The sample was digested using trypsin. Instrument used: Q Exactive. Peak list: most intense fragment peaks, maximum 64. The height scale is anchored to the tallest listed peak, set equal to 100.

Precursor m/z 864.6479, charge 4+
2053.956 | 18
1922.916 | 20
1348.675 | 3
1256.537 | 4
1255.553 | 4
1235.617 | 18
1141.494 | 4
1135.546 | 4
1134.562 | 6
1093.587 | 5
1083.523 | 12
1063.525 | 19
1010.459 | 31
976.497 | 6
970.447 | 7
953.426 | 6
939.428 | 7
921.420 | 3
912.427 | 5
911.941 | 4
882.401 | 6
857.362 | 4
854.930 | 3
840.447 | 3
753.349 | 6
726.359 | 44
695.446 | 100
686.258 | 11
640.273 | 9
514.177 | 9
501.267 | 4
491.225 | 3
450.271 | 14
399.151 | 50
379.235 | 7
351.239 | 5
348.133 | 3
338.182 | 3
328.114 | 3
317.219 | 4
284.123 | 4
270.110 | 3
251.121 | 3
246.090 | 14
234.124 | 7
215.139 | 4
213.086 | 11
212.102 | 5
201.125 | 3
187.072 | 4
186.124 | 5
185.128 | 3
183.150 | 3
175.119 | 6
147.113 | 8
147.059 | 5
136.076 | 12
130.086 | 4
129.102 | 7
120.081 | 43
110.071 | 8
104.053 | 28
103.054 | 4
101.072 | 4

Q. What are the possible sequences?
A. ELEHMIEGAMNFMTDEQTITASHLPYQYR
Chance of being right: 0.99

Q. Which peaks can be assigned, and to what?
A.
101.072: imm Q
104.053: imm M
110.071: imm H
120.081: imm F
136.076: imm Y
175.119: y1+
187.072: internal-EG
215.139: a2+
246.090: internal-MN
338.182: y2+
491.225: b4-H2O+
640.273: b5+
726.359: y5+
753.349: b6+
882.401: b7+
921.420: b8-H2O+
939.428: b8+
976.497: y7+
1010.459: b9+
1063.525: y8+
1134.562: y9+
1141.494: b10+
1235.617: y10+
1255.553: b11+
1348.675: y11+
1922.916: y16+
2053.956: y17+

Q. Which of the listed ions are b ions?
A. b5, b6, b7, b8, b9, b10 and b11.